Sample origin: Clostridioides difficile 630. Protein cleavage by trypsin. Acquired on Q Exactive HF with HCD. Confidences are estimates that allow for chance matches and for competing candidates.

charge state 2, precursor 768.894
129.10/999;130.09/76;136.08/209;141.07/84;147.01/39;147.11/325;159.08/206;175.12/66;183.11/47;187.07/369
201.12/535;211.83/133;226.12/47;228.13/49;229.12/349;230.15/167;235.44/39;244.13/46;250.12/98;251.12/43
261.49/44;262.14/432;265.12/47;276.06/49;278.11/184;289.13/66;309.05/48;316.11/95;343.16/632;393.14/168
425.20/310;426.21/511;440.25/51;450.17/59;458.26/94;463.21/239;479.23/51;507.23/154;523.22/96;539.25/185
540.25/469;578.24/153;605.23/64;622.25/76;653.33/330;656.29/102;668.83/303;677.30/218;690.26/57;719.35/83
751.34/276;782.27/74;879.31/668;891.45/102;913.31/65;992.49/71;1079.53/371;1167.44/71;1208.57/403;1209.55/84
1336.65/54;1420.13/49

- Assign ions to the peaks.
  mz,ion
147.11,y1
262.14,y2
463.21,y5
578.24,y6
677.30,y7
891.45,y9
992.49,y10
1079.53,y11
1208.57,y12
1336.65,y13
668.83,y13 2+
719.35,y14 2+
201.12,b2
458.26,b4
129.10,y1-H2O
130.09,y1-NH3
244.13,y2-H2O
183.11,b2-H2O
440.25,b4-H2O

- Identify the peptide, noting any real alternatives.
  {"VTKESTTIVDGSGDK": "near certain, 99%"}

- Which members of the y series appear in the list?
  y1, y2, y5, y6, y7, y9, y10, y11, y12, y13 and y14.

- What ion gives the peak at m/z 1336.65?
  Ion y13 is the peak at m/z 1336.65: the last 13 residues (KESTTIVDGSGDK), charge 1+.

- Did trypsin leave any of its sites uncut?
  1, C-terminal to K3.